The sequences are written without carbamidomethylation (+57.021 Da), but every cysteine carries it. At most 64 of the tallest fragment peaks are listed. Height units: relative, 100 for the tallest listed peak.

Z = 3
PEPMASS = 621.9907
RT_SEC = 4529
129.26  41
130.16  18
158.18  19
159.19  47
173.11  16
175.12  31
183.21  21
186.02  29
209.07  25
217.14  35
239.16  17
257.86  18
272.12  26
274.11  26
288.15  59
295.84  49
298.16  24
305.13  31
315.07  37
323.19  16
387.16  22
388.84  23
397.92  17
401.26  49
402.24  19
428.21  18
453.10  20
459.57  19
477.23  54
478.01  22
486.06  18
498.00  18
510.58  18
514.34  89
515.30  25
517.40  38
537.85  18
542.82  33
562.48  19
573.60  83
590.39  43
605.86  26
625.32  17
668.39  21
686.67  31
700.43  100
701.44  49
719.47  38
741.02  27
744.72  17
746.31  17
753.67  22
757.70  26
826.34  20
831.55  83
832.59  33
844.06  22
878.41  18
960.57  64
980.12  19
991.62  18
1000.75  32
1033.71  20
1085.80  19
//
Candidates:
  HANPGLEGQEMWLILR (99%)
Monoisotopic mass: 1862.9461 Da
Taxon: Methylorubrum extorquens
Precursor neutral mass: 1862.950 Da
Stretches of unproven order: H1-A2, P4-G5
Annotation: immonium W 159.19 | y1 175.12 | b2 209.07 | b5++ 239.16 | y4++ 257.86 | y2 288.15 | b6++ 295.84 | b3-H2O 305.13 | b3 323.19 | b8++ 388.84 | y3 401.26 | b5 477.23 | y4 514.34 | y4 13C 515.30 | b10++ 517.40 | y9++ 573.60 | b6 590.39 | y5 700.43 | y5 13C 701.44 | b7 719.47 | y6 831.55 | y6 13C 832.59 | y7 960.57

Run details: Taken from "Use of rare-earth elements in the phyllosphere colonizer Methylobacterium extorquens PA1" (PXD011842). Sample organism: Methylorubrum extorquens PA1. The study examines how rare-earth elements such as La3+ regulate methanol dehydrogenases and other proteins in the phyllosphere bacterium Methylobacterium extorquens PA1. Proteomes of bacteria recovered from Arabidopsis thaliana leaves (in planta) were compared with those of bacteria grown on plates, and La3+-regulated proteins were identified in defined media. Sample details: strain: PA1; material: bacterial cells. The peptides come from proteins digested with trypsin. MS2 spectra: HCD, acquired on Orbitrap Fusion. Fragment tolerance: 0.5 m/z.